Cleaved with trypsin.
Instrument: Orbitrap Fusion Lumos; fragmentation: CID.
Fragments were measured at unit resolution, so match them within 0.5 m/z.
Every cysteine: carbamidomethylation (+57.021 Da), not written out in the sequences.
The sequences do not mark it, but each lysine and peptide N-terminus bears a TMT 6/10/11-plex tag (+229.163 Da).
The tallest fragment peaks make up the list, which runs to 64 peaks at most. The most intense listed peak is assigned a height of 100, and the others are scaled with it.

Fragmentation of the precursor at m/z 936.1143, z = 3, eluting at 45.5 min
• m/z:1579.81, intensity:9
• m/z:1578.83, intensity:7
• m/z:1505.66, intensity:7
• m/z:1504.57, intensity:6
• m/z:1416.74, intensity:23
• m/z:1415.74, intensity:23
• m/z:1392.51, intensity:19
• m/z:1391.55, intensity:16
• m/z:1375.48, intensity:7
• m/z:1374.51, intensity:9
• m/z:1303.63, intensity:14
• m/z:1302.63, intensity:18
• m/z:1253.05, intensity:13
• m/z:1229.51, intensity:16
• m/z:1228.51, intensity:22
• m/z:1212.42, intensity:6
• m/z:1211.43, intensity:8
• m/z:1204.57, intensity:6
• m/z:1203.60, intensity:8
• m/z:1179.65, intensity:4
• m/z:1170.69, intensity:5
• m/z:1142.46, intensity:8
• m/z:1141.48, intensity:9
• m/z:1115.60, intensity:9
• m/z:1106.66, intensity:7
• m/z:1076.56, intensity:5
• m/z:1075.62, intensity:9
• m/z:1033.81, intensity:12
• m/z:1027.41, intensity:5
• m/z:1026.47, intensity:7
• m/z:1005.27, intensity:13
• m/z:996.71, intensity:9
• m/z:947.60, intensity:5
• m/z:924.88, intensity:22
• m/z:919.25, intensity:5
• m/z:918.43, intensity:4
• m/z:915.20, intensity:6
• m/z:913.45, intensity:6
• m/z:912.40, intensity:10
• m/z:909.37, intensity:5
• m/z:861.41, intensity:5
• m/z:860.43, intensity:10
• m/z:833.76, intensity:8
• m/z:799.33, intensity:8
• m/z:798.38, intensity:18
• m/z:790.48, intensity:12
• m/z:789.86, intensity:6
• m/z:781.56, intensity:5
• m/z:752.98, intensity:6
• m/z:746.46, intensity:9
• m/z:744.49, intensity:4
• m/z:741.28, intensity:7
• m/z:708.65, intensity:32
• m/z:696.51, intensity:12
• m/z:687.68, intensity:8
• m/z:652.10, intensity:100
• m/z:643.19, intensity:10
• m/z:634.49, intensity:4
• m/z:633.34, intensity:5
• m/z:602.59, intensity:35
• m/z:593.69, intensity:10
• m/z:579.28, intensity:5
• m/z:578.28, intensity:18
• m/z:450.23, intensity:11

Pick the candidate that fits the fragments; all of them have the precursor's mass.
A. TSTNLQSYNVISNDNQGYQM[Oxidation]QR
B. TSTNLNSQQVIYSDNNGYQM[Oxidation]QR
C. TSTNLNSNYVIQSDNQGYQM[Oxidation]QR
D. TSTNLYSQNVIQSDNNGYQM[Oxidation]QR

TSTNLNSQQVIYSDNNGYQM[Oxidation]QR, labeled B.

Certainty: 99%
Peak identities: 450.23 [y3], 578.28 [y4], 741.28 [y5], 798.38 [y6], 912.40 [y7], 1026.47 [y8], 1141.48 [y9], 1228.51 [y10], 1391.55 [y11], 696.51 [y11(2+)], 1504.57 [y12], 752.98 [y12(2+)], 633.34 [b4], 746.46 [b5], 860.43 [b6], 947.60 [b7], 1075.62 [b8], 1203.60 [b9], 602.59 [b9(2+)], 1302.63 [b10], 652.10 [b10(2+)], 1415.74 [b11], 708.65 [b11(2+)], 1578.83 [b12], 789.86 [b12(2+)], 1005.27 [b16(2+)], 1033.81 [b17(2+)], 1253.05 [b20(2+)], 1211.43 [y10-NH3], 1374.51 [y11-NH3], 579.28 [y4+i], 799.33 [y6+i], 861.41 [b6+i], 913.45 [y7+i], 1027.41 [y8+i], 1076.56 [b8+i], 1142.46 [y9+i], 1204.57 [b9+i], 1212.42 [y10-NH3+i], 1229.51 [y10+i], 1303.63 [b10+i], 1375.48 [y11-NH3+i], 1416.74 [b11+i]